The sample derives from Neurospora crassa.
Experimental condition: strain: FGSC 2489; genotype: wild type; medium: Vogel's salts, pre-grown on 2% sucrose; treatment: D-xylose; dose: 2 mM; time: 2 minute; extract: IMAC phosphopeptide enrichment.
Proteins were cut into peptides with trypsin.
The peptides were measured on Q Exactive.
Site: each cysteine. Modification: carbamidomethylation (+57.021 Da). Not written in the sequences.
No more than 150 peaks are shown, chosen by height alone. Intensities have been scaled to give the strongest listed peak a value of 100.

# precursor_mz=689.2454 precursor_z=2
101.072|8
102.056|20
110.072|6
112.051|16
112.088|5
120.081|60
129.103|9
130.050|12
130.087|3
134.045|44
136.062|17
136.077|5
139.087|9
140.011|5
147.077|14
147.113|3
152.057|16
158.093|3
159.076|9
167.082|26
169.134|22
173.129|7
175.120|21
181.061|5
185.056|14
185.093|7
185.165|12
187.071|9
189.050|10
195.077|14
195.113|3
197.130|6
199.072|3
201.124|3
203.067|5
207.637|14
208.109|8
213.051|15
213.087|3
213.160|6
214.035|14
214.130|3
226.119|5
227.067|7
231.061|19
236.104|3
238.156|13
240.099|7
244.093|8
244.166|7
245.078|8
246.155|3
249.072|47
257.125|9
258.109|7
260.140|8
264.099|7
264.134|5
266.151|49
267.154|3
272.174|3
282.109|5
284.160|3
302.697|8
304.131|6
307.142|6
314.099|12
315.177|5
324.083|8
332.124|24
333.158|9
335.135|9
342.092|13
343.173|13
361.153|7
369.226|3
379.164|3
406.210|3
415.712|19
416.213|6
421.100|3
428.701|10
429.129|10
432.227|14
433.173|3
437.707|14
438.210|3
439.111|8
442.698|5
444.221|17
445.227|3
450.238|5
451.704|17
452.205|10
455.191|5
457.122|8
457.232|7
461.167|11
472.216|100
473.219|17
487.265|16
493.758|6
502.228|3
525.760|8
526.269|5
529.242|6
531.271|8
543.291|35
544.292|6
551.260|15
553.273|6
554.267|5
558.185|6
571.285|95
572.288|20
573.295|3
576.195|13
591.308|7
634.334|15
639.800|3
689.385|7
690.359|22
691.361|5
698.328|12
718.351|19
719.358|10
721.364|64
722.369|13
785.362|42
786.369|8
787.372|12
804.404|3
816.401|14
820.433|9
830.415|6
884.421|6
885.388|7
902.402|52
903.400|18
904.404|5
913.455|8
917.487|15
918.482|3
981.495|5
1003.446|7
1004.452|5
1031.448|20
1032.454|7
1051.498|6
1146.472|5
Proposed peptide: RGEEVFS(+79.97)DEDD
P(correct): 0.99
Modifications: phosphorylation on S7
Mass error: -0.5 ppm
Bonds covered: 7 of 10
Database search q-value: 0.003
Assigned peaks:
mz,ion
102.056,imm E
112.088,imm R-NH3
120.081,imm F
134.045,y1
214.130,b2
231.061,y2-H2O
249.072,y2
315.177,a3
343.173,b3
444.221,a4
445.227,a4 isotope
451.704,b8-H3PO4^2+
452.205,b8-H3PO4^2+ isotope
455.191,b4-NH3
472.216,b4
473.219,b4 isotope
543.291,a5
544.292,a5 isotope
553.273,b5-H2O
571.285,b5
572.288,b5 isotope
573.295,b5 2nd isotope
690.359,a6
691.361,a6 isotope
718.351,b6
719.358,b6 isotope
787.372,b7-H3PO4
902.402,b8-H3PO4
903.400,b8-H3PO4 isotope
904.404,b8-H3PO4 2nd isotope
1031.448,b9-H3PO4
1032.454,b9-H3PO4 isotope
1146.472,b10-H3PO4